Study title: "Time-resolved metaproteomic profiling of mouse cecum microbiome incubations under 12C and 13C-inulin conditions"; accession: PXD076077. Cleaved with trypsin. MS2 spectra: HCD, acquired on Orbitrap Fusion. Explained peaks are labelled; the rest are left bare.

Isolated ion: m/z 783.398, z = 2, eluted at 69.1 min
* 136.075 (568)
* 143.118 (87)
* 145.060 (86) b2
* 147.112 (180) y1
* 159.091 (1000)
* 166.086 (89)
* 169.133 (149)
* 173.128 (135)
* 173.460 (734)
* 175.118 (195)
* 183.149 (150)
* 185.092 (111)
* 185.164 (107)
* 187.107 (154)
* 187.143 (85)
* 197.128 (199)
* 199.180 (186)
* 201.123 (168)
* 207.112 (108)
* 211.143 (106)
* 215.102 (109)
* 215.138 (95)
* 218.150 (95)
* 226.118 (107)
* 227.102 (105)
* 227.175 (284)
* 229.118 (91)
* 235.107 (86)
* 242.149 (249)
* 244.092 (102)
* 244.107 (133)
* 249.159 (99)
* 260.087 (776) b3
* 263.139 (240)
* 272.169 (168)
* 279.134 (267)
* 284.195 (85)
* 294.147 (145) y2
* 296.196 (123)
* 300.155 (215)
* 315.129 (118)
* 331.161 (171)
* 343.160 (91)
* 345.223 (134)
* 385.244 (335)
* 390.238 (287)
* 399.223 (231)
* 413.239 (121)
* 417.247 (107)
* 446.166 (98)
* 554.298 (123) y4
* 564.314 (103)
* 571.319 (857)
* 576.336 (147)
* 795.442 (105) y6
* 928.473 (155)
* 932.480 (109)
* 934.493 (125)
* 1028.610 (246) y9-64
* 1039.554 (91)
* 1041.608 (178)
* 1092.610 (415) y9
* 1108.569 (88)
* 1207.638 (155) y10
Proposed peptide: SGDVDPSLLQFIM[Oxidation]K (prob. 99%)
Backbone bonds with an ion: 8 of 13; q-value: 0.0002; Precursor neutral mass: 1564.781 Da; Order taken from the database: S1-G2, P6-L8, L9-Q10, F11-I12